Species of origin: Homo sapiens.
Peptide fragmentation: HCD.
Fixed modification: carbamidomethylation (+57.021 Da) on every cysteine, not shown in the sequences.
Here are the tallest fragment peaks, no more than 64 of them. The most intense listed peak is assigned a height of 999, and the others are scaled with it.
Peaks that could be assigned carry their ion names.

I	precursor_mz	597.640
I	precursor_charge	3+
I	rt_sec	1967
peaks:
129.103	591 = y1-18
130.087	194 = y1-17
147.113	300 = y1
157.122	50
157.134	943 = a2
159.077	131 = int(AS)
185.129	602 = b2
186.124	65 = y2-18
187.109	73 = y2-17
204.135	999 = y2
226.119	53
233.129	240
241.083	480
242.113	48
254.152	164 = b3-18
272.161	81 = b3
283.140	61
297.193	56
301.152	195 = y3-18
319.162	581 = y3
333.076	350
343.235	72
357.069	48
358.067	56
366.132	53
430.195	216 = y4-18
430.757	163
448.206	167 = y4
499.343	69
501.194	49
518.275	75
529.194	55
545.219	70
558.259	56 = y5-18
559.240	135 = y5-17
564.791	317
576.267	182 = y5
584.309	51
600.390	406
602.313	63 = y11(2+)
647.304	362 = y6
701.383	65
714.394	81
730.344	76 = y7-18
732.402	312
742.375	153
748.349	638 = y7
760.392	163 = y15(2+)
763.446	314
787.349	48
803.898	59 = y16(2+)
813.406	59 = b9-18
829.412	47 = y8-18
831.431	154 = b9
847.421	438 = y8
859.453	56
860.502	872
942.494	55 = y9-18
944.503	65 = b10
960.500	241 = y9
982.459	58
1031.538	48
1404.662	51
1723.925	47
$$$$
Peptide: LASATSGDKIVTAQEN[+0.9840]GK
Match confidence: 90%
Chemical formula: C74H127N21O30
Theoretical neutral mass: 1789.9058 Da
Bond coverage: 12 of 17
Organism: Homo sapiens
Precursor neutral mass: 1789.898 Da
Residues the ladder does not order: L1-A2, A4-G7, D8-K9